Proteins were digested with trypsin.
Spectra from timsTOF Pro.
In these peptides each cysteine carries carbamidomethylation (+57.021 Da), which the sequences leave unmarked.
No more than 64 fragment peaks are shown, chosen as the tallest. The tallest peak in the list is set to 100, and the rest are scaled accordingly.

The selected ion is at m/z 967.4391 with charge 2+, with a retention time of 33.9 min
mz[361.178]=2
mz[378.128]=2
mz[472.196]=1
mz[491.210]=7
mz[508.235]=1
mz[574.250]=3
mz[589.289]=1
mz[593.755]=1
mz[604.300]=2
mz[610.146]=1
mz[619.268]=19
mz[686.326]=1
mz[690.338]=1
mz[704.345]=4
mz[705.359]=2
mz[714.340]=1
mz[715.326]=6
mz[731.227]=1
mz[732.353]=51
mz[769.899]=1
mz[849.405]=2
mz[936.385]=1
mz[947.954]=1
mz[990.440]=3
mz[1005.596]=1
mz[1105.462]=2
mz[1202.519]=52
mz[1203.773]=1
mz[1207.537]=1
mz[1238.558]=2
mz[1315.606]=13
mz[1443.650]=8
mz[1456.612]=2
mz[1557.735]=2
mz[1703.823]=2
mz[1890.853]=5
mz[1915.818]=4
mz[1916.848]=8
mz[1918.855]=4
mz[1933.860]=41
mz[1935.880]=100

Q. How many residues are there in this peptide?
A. Its length is 17 residues.

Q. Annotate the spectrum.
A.
  361.178 y3
  378.128 b3
  491.210 b4
  589.289 y5
  619.268 b5
  690.338 y6
  714.340 b6-18
  715.326 b6-17
  732.353 b6
  990.440 y9
  1105.462 y10
  1202.519 y11
  1315.606 y12
  1443.650 y13
  1456.612 b13-18
  1703.823 y15
  1933.860 parent

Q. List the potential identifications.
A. DDFLQLPDGDQTEVGER, 99%

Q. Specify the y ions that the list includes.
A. y3, y5, y6, y9, y10, y11, y12, y13 and y15.

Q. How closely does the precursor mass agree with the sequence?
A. From the calculated m/z, 967.4423, an error of -3.3 ppm follows.

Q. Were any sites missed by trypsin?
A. Zero.